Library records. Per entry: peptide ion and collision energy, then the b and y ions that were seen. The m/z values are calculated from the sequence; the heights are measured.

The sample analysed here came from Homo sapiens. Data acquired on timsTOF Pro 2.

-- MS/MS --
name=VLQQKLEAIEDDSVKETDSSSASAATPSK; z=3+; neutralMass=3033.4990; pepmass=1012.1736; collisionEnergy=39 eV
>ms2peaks
(331.198 62) = y_3
(432.245 79) = y_4
(597.372 44) = b_5
(710.456 44) = b_6
(819.421 85) = y_9
(839.499 100) = b_7
(1098.511 59) = y_22^2
(1108.550 85) = b_20^2

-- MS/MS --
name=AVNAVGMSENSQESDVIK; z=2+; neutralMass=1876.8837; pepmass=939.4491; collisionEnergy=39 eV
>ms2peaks
(260.197 58) = y_2
(285.156 100) = b_3
(356.193 94) = b_4
(359.265 57) = y_3
(455.261 76) = b_5
(474.292 31) = y_4
(512.283 61) = b_6
(561.324 57) = y_5
(643.323 46) = b_7
(690.367 40) = y_6
(730.355 52) = b_8
(818.425 33) = y_7
(859.398 21) = b_9
(905.457 67) = y_8
(973.441 59) = b_10
(1019.500 41) = y_9
(1060.473 10) = b_11
(1148.543 28) = y_10
(1188.531 26) = b_12
(1235.575 9) = y_11
(1317.574 44) = b_13
(1366.615 33) = y_12
(1423.637 40) = y_13
(1522.705 21) = y_14
(1593.742 39) = y_15
(1618.701 53) = b_16

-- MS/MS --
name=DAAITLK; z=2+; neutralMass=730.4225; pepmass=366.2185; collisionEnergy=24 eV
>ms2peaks
(258.108 28) = b_3
(260.197 7) = y_2
(361.245 100) = y_3
(371.193 16) = b_4
(474.329 18) = y_4
(545.366 71) = y_5
(585.324 14) = b_6
(616.403 40) = y_6

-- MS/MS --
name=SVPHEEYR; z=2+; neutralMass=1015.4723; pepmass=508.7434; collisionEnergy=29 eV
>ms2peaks
(338.182 23) = y_2
(421.219 3) = b_4
(467.225 15) = y_3
(596.267 100) = y_4
(679.305 5) = b_6
(733.326 83) = y_5
(830.379 89) = y_6